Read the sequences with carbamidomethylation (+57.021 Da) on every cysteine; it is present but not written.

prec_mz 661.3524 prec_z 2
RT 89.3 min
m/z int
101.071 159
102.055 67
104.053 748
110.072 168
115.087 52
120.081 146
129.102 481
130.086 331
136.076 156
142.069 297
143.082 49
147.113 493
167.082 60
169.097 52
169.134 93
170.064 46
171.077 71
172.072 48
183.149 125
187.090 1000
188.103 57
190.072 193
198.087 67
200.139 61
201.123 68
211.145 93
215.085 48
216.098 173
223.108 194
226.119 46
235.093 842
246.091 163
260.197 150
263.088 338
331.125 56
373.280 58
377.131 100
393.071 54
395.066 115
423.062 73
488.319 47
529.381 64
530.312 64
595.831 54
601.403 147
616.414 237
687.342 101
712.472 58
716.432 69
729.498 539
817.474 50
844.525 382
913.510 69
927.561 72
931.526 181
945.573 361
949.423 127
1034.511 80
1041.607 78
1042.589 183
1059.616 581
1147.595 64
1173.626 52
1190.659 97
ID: MMNTDLSRILK - confident
Modified residues: none
Molecular formula: C55H100N16O17S2
Calculated mass: 1320.6894 Da
Share of listed intensity explained: 62%
Cleavages seen: 10 of 10
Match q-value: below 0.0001
Neutral mass: 1320.690 Da
Residues whose order the peaks leave open: none
Peak assignments:
| m/z | ion |
|---|---|
| 104.053 | Imm-M |
| 129.102 | y1-H2O |
| 130.086 | y1-NH3 |
| 147.113 | y1 |
| 188.103 | internal NT-CO |
| 198.087 | internal NT-H2O |
| 201.123 | internal LS |
| 216.098 | internal NT |
| 235.093 | a2 |
| 246.091 | internal MN |
| 260.197 | y2 |
| 263.088 | b2 |
| 331.125 | internal NTD |
| 373.280 | y3 |
| 377.131 | b3 |
| 529.381 | y4 |
| 530.312 | y9²⁺ |
| 595.831 | y10²⁺ |
| 616.414 | y5 |
| 712.472 | y6-NH3 |
| 729.498 | y6 |
| 844.525 | y7 |
| 927.561 | y8-H2O |
| 945.573 | y8 |
| 949.423 | b8 |
| 1041.607 | y9-H2O |
| 1042.589 | y9-NH3 |
| 1059.616 | y9 |
| 1173.626 | y10-NH3 |
| 1190.659 | y10 |

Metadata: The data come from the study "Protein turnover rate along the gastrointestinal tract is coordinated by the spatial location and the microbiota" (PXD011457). The sample was prepared from Mus musculus. Recorded for this sample: fraction: SAX fraction pH 11. The digest was prepared with trypsin. Spectra were acquired by HCD fragmentation.